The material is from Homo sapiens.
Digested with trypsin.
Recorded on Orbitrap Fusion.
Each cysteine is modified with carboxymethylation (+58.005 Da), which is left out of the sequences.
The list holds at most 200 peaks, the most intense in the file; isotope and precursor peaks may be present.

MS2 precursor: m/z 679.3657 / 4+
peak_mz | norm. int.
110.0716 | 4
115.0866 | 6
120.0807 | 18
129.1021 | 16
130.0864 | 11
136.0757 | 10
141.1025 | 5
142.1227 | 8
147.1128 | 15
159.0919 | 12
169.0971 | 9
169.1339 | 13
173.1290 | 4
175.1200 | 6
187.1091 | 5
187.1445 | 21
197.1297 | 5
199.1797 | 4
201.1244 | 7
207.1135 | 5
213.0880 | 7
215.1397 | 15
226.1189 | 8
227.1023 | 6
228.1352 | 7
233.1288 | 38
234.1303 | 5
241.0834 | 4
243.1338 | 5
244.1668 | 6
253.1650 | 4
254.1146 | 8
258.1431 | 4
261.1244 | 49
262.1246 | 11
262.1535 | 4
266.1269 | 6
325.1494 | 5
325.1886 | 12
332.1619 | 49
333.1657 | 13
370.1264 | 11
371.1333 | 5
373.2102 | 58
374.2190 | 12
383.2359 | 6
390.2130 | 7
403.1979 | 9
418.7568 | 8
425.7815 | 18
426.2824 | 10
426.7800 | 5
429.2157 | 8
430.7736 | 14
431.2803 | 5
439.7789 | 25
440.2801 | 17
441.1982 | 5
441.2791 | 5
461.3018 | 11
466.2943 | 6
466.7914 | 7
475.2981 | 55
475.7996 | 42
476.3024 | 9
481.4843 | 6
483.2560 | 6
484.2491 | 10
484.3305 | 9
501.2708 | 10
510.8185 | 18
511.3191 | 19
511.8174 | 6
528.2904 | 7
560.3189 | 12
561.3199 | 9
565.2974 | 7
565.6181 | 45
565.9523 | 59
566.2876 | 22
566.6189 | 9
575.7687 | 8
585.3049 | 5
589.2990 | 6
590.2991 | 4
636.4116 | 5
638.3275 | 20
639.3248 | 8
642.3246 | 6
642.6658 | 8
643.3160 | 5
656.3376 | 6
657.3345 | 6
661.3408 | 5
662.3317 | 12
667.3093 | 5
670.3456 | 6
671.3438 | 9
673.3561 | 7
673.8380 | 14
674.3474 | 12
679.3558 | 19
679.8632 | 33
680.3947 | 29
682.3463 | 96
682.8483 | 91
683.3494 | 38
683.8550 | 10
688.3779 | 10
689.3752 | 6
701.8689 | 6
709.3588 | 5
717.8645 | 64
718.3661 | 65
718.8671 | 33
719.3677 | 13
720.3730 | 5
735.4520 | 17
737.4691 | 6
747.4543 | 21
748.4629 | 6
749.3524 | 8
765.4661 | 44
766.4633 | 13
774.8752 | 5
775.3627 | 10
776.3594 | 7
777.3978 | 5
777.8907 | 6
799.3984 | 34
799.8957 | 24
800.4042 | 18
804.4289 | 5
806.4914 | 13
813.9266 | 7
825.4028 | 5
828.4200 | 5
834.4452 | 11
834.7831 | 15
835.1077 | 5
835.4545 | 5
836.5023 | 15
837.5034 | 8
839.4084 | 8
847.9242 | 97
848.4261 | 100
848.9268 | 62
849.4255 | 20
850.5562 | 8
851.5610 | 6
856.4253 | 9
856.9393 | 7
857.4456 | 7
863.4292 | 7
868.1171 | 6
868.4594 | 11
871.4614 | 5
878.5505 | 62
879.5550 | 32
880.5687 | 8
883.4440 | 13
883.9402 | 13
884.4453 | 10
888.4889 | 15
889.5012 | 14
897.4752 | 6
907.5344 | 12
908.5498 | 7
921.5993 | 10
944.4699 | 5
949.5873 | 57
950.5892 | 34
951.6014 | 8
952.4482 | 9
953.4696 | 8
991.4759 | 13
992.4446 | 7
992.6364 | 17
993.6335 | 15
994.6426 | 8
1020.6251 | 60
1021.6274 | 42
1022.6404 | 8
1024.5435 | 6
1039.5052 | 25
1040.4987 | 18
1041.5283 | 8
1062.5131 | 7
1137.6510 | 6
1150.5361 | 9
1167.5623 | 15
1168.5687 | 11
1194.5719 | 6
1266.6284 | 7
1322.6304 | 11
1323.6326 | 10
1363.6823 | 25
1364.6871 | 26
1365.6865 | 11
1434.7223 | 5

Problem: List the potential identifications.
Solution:
1) LTLRPPSLAAPYAPVQSWQHQPEK: 0.99

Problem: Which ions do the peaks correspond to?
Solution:
- y14++ 13C, 848.4261
- y14++, 847.9242
- y11++, 682.3463
- y11++ 13C, 682.8483
- y12++ 13C, 718.3661
- y12++, 717.8645
- y14++ 13C2, 848.9268
- b8, 878.5505
- b10, 1020.6251
- y14+++ 13C, 565.9523
- y3, 373.2102
- b9, 949.5873
- b9++, 475.2981
- PY internal, 261.1244
- APY internal, 332.1619
- y14+++, 565.6181
- b7, 765.4661
- b10 13C, 1021.6274
- b9++ 13C, 475.7996
- y11++ 13C2, 683.3494
- PY-CO internal, 233.1288
- b9 13C, 950.5892
- y13++, 799.3984
- y12++ 13C2, 718.8671
- b8 13C, 879.5550
- y11 13C, 1364.6871
- y8, 1039.5052
- y11, 1363.6823
- b8++, 439.7789
- y13++ 13C, 799.8957
- y14+++ 13C2, 566.2876
- b7-H2O, 747.4543
- a2, 187.1445
- y5, 638.3275
- y14++ 13C3, 849.4255
- b10++ 13C, 511.3191
- b10++, 510.8185
- y13++ 13C2, 800.4042
- b8++ 13C, 440.2801
- a10, 992.6364
- y1-H2O, 129.1021
- b2, 215.1397
- y9, 1167.5623
- y1, 147.1128
- a10 13C, 993.6335
- y11-NH3++, 673.8380
- b8-H2O++, 430.7736
- APY internal 13C, 333.1657
- y15++, 883.4440
- b7 13C, 766.4633
- y12++ 13C3, 719.3677
- y15++ 13C, 883.9402
- W immonium, 159.0919
- PVQ internal, 325.1886
- y11 13C2, 1365.6865
- y9 13C, 1168.5687
- y1-NH3, 130.0864
- y15++ 13C2, 884.4453
- a9, 921.5993
- Y immonium, 136.0757
- y11++ 13C3, 683.8550
- y4, 501.2708
- b4, 484.3305
- b9++ 13C2, 476.3024
- AP internal, 169.0971
- y14+++ 13C3, 566.6189
- y9-NH3, 1150.5361
- AAPY internal, 403.1979
- y9-NH3++, 575.7687
- y14-NH3++, 839.4084
- y5 13C, 639.3248
- a10 13C2, 994.6426
- QP internal, 226.1189
- PYAP internal, 429.2157
- a8, 850.5562
- VQ internal, 228.1352
- SL internal, 201.1244
- y10, 1266.6284
- b9-H2O++ 13C, 466.7914
- b10++ 13C2, 511.8174
- PE internal, 227.1023
- a8 13C, 851.5610
- b7++, 383.2359
- a7, 737.4691
- y15+++, 589.2990
- QH internal, 266.1269
- b7-H2O 13C, 748.4629
- y4-H2O, 483.2560
- b9-H2O++, 466.2943
- PY-CO internal 13C, 234.1303
- y12, 1434.7223
- b2-H2O, 197.1297
- AP-CO internal, 141.1025
- y3++, 187.1091
- SL-CO internal, 173.1290
- y2-H2O, 258.1431
- H immonium, 110.0716

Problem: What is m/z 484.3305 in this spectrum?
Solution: The peak at m/z 484.3305 is b4: the first 4 residues (LTLR), charge 1+.

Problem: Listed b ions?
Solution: b2, b4, b7, b8, b9 and b10.

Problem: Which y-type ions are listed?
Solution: y1, y3, y4, y5, y8, y9, y10, y11, y12, y13, y14 and y15.

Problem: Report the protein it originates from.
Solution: Ankyrin repeat and SAM domain-containing protein 1A (ANKS1A, Q92625), residues 911 to 934.